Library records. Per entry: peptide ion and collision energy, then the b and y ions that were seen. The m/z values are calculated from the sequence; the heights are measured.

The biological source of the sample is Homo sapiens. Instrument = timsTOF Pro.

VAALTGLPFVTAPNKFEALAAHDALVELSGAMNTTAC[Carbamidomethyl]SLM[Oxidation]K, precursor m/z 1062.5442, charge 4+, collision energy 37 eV
242.150 34 b(3)
355.234 48 b(4)
456.282 30 b(5)
464.217 66 y(8)²⁺
494.264 36 y(4)
513.303 46 b(6)
521.239 5 y(9)²⁺
626.387 22 b(7)
650.788 47 y(12)²⁺
654.295 63 y(5)
725.332 71 y(6)
826.380 26 y(7)
927.427 100 y(8)
969.577 6 b(10)
1041.470 30 y(9)
1243.548 24 y(11)
1430.784 36 b(28)²⁺

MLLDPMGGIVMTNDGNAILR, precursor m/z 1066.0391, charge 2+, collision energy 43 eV
245.132 43 b(2)
288.203 54 y(2)
358.216 22 b(3)
401.287 36 y(3)
472.324 46 y(4)
473.243 100 b(4)
570.296 42 b(5)
586.367 27 y(5)
643.389 46 y(6)
701.336 46 b(6)
758.358 72 b(7)
758.416 28 y(7)
815.379 49 b(8)
872.458 8 y(8)
928.463 67 b(9)
973.506 48 y(9)
1027.531 54 b(10)
1104.547 29 y(10)
1158.572 20 b(11)
1203.615 32 y(11)
1259.620 37 b(12)
1316.699 26 y(12)
1373.721 31 y(13)
1430.742 8 y(14)
1545.711 31 b(15)
1561.782 11 y(15)

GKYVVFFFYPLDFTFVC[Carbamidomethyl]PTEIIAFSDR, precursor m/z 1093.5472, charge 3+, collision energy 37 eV
377.178 58 y(3)
448.255 20 b(4)
524.246 82 y(4)
547.324 53 b(5)
574.801 96 y(10)²⁺
576.300 9 b(9)²⁺
595.283 46 y(5)
624.826 13 b(10)²⁺
654.816 100 y(11)²⁺
694.392 41 b(6)
704.350 23 y(12)²⁺
708.367 71 y(6)
738.882 54 b(12)²⁺
777.885 72 y(13)²⁺
812.416 53 b(13)²⁺
821.452 49 y(7)
828.409 60 y(14)²⁺
841.461 62 b(7)
862.940 36 b(14)²⁺
901.943 37 y(15)²⁺
936.474 82 b(15)²⁺
950.494 25 y(8)
986.008 49 b(16)²⁺
988.529 25 b(8)
1051.542 27 y(9)
1064.525 45 y(18)²⁺
1066.024 80 b(17)²⁺
1146.056 34 y(19)²⁺
1148.595 76 y(10)
1151.592 28 b(9)
1165.074 25 b(19)²⁺
1219.590 47 y(20)²⁺
1293.125 27 y(21)²⁺
1308.625 66 y(11)
1342.679 11 b(22)²⁺
1366.659 38 y(22)²⁺
1407.694 9 y(12)
1451.732 50 b(24)²⁺
1554.762 10 y(13)

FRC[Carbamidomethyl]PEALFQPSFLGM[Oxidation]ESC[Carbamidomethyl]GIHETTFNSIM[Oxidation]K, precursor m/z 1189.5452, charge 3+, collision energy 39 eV
304.177 100 b(2)
464.207 92 b(3)
494.264 58 y(4)
623.805 18 b(10)²⁺
690.303 51 b(5)
755.376 69 y(6)
761.340 27 b(6)
777.358 65 y(13)²⁺
874.424 41 b(7)
885.395 47 y(15)²⁺
1021.492 41 b(8)
1149.551 8 b(9)
1223.573 28 y(10)